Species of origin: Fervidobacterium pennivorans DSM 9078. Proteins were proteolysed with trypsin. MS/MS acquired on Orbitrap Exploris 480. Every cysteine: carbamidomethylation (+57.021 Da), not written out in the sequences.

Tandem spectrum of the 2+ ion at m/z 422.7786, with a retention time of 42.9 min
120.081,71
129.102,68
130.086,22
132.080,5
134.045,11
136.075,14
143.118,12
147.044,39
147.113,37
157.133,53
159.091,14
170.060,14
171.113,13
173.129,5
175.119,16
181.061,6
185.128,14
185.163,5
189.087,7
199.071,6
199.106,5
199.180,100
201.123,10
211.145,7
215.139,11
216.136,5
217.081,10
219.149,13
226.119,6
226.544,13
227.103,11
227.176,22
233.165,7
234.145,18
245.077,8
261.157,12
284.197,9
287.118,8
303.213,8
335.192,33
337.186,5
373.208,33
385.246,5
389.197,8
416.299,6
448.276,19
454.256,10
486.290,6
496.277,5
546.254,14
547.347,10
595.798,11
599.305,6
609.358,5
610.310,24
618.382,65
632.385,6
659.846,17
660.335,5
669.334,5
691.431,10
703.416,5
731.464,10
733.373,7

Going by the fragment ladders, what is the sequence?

The precursor at m/z 422.7786 with charge 2+ has a neutral mass of 843.543 Da.

y series | from C-terminus | start H2O + H+ (19.018):
y1 147.113: +128.095 = K
y2 234.145: +87.032 = S
y3 335.192: +101.047 = T
y4 448.276: +113.084 = L/I
y5 547.347: +99.071 = V
y6 618.382: +71.035 = A
y7 731.464: +113.082 = L/I
MH+ exceeds the last y ion by 113.09, corresponding to L/I

Matched peptide: LIAVITSK. Calculated mass: 843.543 Da. Caveat: nothing in these steps tells L from I.

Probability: 0.99
Identified fragments:
ion	m/z
y(1)-H2O	129.102
y(1)-NH3	130.086
y(1)	147.113
a(2)	199.180
y(2)-H2O	216.136
b(2)	227.176
y(2)	234.145
internal IAV	284.197
y(3)	335.192
internal AVIT	385.246
y(4)	448.276
y(5)	547.347
y(6)	618.382
y(7)	731.464